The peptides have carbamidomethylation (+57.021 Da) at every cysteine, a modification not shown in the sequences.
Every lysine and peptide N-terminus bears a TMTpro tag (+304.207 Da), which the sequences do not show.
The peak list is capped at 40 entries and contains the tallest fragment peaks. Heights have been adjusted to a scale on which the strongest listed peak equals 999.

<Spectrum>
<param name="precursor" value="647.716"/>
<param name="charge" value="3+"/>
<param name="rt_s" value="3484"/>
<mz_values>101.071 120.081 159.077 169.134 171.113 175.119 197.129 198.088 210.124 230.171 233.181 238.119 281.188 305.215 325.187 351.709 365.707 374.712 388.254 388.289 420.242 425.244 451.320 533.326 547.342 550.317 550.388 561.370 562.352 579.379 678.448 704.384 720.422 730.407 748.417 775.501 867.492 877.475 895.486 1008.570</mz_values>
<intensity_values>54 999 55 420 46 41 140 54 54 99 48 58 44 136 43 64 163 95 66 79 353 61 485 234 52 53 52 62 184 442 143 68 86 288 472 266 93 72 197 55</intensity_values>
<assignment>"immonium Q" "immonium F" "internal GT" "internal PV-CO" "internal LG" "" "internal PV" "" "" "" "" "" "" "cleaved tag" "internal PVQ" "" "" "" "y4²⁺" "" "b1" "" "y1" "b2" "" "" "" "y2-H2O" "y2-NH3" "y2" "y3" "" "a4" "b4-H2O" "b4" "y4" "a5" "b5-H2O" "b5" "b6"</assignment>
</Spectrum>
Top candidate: DINTFLGTPVQK
Est. probability: 99%
Modified residues: only the fixed ones | Molecular formula: C76[13C]14H147N17[15N]4O25 | Backbone bonds with an ion: 9 of 11 | Protein match: Proliferation marker protein Ki-67 (MKI67, P46013) | Residues: 1794-1805 | Species: Homo sapiens | Measured neutral mass: 1940.126 Da

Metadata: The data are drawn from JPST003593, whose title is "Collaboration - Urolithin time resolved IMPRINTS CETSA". Species sampled: Homo sapiens. Sample details: strain: HEK293; material: cells; fraction: 18. Digestion was done with trypsin. The spectra come from Q Exactive, and fragmentation was by HCD.